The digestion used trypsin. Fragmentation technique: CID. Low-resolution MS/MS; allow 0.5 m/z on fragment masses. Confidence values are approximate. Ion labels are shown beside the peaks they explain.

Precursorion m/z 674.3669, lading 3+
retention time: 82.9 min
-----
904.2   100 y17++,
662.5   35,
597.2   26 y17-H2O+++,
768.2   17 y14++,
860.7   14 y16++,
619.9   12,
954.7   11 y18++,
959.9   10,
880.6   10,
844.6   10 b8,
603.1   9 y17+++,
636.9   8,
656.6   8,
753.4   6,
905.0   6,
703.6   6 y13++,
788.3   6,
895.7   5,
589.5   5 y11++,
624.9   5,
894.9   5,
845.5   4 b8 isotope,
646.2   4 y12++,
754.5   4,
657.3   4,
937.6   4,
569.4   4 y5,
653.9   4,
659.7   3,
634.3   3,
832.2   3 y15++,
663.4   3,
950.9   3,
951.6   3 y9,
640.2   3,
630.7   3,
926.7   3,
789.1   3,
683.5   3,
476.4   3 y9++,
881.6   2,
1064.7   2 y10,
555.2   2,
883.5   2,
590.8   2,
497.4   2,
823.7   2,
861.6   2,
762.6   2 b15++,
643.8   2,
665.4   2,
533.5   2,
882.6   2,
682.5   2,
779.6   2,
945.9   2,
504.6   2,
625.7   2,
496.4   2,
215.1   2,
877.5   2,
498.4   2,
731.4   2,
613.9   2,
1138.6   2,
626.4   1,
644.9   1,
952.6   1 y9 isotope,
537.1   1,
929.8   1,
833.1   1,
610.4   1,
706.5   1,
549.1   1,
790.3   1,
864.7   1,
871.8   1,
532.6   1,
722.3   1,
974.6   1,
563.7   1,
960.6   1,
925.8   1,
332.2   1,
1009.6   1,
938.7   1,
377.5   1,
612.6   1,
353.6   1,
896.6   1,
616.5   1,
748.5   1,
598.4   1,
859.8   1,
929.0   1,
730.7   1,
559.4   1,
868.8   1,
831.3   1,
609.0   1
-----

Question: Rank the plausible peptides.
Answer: LTSGQEDILIGTSHASLIR(+10)
How sure: 0.99

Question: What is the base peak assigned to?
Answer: m/z: 904.2 | Ion: y17++ | Description: the last 17 residues (SGQEDILIGTSHASLIR), charge 2+